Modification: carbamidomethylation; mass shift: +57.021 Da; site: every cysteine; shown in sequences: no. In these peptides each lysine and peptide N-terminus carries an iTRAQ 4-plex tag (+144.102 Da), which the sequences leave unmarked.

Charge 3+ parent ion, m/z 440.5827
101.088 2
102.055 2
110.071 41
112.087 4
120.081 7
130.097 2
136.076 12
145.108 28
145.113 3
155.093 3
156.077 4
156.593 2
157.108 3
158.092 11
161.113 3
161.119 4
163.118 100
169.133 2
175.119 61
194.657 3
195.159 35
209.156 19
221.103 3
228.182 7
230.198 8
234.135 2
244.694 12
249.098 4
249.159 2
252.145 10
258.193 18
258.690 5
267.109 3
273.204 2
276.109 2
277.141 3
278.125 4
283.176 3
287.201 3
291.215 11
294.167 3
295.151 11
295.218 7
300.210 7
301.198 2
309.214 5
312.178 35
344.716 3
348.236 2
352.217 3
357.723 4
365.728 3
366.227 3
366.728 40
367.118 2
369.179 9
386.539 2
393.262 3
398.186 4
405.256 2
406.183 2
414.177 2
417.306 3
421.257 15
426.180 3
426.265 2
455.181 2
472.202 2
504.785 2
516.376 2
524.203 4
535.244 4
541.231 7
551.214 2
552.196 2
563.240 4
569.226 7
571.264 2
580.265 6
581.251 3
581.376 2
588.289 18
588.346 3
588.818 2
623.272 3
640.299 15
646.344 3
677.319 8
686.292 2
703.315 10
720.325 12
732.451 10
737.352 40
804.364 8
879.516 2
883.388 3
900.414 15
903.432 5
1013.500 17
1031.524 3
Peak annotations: 175.119 is y1, 110.071 is Imm-H, 366.728 is b4^2, 312.178 is y2, 145.108 is intact tag, 209.156 is b1^2, 588.289 is y4, 158.092 is y1-17, 295.151 is y2-17, 703.315 is y5, 732.451 is b4, 804.364 is y6, 120.081 is Imm-F, 300.210 is b3-18^2, 309.214 is b3^2, 258.690 is b2^2, 903.432 is y7, 357.723 is b4-18^2, 112.087 is Imm-R-17, 294.167 is y2-18, 157.108 is y1-18, 417.306 is b1, 504.785 is b6^2, 879.516 is b5, 414.177 is int. FEH, 102.055 is Imm-E, 571.264 is y4-17, 516.376 is b2, 686.292 is y5-17, 156.593 is y2^2
Shortlist:
  KVTDFEHR: near certain
Formula: C53[13C]6H94N16[15N]2O16
Calculated monoisotopic mass: 1318.7237 Da
Precursor mass error: +1.9 ppm
Share of listed intensity explained: 41%
Cleavages seen: 7 of 7
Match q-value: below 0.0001
Protein's organism: Mus musculus

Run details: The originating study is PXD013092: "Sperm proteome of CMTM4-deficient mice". Sample from Mus musculus. Sample conditions: material: sperm; itraq mix: Cmtm4 knockout and wild type. Proteins were subjected to digestion with trypsin. Note that the instrument was Q Exactive.